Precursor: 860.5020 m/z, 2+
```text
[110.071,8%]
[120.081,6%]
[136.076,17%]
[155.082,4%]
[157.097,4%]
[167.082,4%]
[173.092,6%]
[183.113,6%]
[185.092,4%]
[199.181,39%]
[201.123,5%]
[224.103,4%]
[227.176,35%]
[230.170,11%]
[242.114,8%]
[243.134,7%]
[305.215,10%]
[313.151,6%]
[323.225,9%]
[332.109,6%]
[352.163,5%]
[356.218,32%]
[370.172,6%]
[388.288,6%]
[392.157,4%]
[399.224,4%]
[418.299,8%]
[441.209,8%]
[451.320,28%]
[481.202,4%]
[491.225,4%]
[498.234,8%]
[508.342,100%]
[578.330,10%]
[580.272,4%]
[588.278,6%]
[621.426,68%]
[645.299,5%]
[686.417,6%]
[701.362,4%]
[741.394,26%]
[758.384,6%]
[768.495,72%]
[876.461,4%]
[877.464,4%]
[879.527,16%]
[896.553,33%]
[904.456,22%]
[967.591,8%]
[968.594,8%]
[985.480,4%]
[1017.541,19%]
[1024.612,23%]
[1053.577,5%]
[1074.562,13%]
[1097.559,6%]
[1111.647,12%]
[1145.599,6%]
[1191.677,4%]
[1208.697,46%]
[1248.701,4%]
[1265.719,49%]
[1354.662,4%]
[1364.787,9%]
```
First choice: LIEVGPSGAQFLGK(tmtpro)
Conf.: 99%
Modified residues: a TMTpro tag on K14; Monoisotopic mass: 1718.9892 Da; Precursor mass error: +0.2 ppm; Bonds covered: 12 of 13; Residues the ladder does not order: none
Labelled peaks:
```text
[110.071,8%] n/a
[120.081,6%] immonium F
[136.076,17%] n/a
[155.082,4%] internal GP
[157.097,4%] internal VG
[167.082,4%] internal PS-H2O
[173.092,6%] n/a
[183.113,6%] n/a
[185.092,4%] internal PS
[199.181,39%] a2
[201.123,5%] n/a
[224.103,4%] internal GPS-H2O
[227.176,35%] b2
[230.170,11%] n/a
[242.114,8%] internal GPS
[243.134,7%] internal IE
[305.215,10%] tag ion
[313.151,6%] internal PSGA
[323.225,9%] n/a
[332.109,6%] n/a
[352.163,5%] n/a
[356.218,32%] b3
[370.172,6%] n/a
[388.288,6%] n/a
[392.157,4%] n/a
[399.224,4%] internal IEVG
[418.299,8%] n/a
[441.209,8%] internal PSGAQ
[451.320,28%] y1
[481.202,4%] n/a
[491.225,4%] n/a
[498.234,8%] n/a
[508.342,100%] y2
[578.330,10%] n/a
[580.272,4%] n/a
[588.278,6%] internal PSGAQF
[621.426,68%] y3
[645.299,5%] n/a
[686.417,6%] n/a
[701.362,4%] n/a
[741.394,26%] n/a
[758.384,6%] n/a
[768.495,72%] y4
[876.461,4%] n/a
[877.464,4%] n/a
[879.527,16%] y5-NH3
[896.553,33%] y5
[904.456,22%] n/a
[967.591,8%] y6
[968.594,8%] y6 M+1
[985.480,4%] n/a
[1017.541,19%] n/a
[1024.612,23%] y7
[1053.577,5%] n/a
[1074.562,13%] n/a
[1097.559,6%] n/a
[1111.647,12%] y8
[1145.599,6%] n/a
[1191.677,4%] y9-NH3
[1208.697,46%] y9
[1248.701,4%] y10-NH3
[1265.719,49%] y10
[1354.662,4%] n/a
[1364.787,9%] y11
```

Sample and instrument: The sample was obtained from Rattus norvegicus. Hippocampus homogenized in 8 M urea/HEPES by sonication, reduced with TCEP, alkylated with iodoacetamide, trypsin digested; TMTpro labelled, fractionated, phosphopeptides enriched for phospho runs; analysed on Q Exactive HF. The sample: material: hippocampus; time: young adult (8 weeks old at start); tmt mix: ethanol gavage and water gavage rats; fraction: 7. Proteolytic enzyme: trypsin. Instrument for these spectra: Q Exactive HF.